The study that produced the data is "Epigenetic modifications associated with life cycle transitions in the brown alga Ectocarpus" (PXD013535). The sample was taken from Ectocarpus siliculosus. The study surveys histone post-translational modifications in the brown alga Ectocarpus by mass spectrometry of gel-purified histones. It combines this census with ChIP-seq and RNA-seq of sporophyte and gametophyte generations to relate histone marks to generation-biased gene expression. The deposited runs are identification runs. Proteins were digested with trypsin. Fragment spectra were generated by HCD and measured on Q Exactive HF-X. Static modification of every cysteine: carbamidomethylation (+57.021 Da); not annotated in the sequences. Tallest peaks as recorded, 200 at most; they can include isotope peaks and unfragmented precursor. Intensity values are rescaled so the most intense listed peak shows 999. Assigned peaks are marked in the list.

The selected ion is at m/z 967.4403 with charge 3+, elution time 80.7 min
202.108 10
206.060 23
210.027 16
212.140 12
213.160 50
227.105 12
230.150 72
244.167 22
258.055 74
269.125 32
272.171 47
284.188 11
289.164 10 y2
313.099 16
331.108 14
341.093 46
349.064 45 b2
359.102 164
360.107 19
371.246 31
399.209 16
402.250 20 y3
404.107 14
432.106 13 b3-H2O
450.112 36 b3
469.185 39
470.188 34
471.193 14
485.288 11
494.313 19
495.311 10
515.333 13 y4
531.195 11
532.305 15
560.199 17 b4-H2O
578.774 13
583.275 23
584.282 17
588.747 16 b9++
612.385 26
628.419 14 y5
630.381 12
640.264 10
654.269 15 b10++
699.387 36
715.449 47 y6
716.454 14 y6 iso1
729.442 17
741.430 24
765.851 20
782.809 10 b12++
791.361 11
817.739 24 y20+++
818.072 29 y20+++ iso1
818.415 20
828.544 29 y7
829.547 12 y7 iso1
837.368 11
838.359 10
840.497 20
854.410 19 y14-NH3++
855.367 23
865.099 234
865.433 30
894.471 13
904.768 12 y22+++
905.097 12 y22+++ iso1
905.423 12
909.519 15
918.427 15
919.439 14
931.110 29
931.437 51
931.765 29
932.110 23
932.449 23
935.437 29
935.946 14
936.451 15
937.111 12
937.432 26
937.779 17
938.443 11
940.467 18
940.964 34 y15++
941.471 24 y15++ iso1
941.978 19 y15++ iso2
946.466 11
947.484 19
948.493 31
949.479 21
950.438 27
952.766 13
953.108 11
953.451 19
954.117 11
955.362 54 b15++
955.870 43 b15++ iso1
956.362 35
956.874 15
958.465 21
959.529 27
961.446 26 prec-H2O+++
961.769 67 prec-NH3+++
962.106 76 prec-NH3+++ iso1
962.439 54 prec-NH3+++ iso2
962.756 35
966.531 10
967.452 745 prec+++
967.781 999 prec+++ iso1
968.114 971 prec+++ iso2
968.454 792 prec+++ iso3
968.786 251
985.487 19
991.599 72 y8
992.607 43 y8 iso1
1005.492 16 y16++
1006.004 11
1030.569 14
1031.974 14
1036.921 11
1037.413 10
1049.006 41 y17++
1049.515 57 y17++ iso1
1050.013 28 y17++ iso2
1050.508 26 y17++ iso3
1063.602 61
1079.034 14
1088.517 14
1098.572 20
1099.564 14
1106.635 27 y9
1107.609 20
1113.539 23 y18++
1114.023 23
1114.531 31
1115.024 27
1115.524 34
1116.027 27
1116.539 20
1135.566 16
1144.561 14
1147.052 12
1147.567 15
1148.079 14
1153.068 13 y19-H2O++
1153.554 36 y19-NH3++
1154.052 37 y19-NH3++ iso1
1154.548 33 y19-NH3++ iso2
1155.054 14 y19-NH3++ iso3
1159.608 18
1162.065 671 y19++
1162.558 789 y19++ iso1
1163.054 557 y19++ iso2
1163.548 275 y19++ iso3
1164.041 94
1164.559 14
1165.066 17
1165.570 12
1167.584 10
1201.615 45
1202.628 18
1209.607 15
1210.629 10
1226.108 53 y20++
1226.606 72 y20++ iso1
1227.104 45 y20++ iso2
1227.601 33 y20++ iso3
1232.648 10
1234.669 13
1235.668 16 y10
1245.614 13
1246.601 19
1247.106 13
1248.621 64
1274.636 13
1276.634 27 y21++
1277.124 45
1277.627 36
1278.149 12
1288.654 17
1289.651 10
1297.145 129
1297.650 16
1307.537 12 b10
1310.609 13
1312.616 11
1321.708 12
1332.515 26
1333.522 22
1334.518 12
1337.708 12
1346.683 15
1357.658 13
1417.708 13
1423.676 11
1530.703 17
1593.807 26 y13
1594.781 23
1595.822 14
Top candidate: (fo)-CCTKPESERMPCTEDYLSLILNR
Probability correct: 90%
Mods: formylation on the N-terminus
Chemical formula: C119H194N34O42S4
Precursor error: +0.6 ppm
Intensity explained: 67%
Bonds covered: 20 of 22
From protein: Albumin (ALB, P02769)
Protein's organism: Bos taurus
Order not shown by the fragments: P11-C12, N22-R23